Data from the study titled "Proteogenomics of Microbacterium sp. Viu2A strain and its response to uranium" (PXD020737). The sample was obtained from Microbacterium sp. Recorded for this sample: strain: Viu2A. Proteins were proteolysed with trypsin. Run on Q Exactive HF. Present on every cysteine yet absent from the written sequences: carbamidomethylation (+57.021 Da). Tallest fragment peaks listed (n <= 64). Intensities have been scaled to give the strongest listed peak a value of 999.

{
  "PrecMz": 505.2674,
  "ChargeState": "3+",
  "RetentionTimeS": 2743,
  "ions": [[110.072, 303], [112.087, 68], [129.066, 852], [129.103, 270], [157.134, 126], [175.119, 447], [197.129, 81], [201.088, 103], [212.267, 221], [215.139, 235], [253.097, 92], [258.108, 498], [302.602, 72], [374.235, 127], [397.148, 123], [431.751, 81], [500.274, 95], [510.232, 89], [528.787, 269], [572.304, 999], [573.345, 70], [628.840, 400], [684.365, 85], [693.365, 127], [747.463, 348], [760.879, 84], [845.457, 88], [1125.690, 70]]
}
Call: GAELSGHDGVLFRR
Posterior probability: 99%
Alternatives: nothing close
Modifications: none
Theoretical neutral mass: 1512.7797 Da
Precursor error: +0.4 ppm
Matched intensity: 78%
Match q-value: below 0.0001
Measured neutral mass: 1512.780 Da
Peak labels:
175.12 y1
747.46 y6
374.24 y6++
431.75 y7++
500.27 y8++
528.79 y9++
572.30 y10++
628.84 y11++
693.37 y12++
129.07 b2
258.11 b3
845.46 y7-NH3
684.37 y12-H2O++
201.09 internal-AE
397.15 internal-SGHD
110.07 imm. H
112.09 imm. R-NH3